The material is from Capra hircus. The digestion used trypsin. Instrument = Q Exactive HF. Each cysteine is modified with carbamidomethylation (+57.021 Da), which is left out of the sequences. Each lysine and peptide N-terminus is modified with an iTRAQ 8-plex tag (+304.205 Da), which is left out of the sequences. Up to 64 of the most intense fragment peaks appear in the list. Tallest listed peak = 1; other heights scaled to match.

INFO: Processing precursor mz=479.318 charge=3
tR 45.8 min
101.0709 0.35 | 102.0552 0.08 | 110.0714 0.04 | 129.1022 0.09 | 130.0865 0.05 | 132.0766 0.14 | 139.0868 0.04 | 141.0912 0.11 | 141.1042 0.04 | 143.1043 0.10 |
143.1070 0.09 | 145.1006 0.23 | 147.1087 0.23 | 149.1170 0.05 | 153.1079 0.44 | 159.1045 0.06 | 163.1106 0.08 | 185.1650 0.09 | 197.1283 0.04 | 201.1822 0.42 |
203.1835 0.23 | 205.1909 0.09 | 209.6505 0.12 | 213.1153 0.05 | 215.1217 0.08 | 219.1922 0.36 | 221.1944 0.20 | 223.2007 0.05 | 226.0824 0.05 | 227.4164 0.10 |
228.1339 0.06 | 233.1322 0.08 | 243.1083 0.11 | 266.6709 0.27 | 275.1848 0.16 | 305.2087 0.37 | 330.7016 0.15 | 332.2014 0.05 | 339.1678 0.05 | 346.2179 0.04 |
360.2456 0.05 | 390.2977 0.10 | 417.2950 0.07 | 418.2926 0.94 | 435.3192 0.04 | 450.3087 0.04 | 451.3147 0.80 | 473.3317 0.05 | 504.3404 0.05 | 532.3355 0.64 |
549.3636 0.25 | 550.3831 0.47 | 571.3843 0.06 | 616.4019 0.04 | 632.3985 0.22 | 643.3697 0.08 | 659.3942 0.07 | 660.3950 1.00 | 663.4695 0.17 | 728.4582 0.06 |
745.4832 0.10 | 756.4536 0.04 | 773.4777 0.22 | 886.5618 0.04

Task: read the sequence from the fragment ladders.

For precursor m/z 479.318 and charge 3+: neutral mass 1434.932 Da.

y ladder, starting at 19.018 for water plus a proton, read from the C-terminus:
y1 451.3147: +432.2969 = K(+304.21)
y2 550.3831: +99.0684 = V
y3 663.4695: +113.0864 = L/I
Step from the last y ion to MH+: 772.47 = a gap (residues unknown)

b series | from N-terminus | start H+ (1.007):
b1 418.2926: +417.2853 = L/I with the terminal +304.21
b2 532.3355: +114.0429 = N
b3 660.3950: +128.0595 = Q
b4 773.4777: +113.0827 = L/I
b5 886.5618: +113.0841 = L/I
Gap from the last b ion to MH+ - H2O: 531.37 = a gap, perhaps K(+304.21) + V

Assigned peptide LNQLLVK, theoretical mass 1434.938 Da. Telling L from I takes more than these masses.

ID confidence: firm
Assignments:
451.3147: y1
550.3831: y2
663.4695: y3
418.2926: b1
532.3355: b2
660.3950: b3
773.4777: b4
886.5618: b5
643.3697: b3-NH3
756.4536: b4-NH3
390.2977: a1
504.3404: a2
632.3985: a3
745.4832: a4
243.1083: internal-NQ
101.0709: imm Q
305.2087: intact tag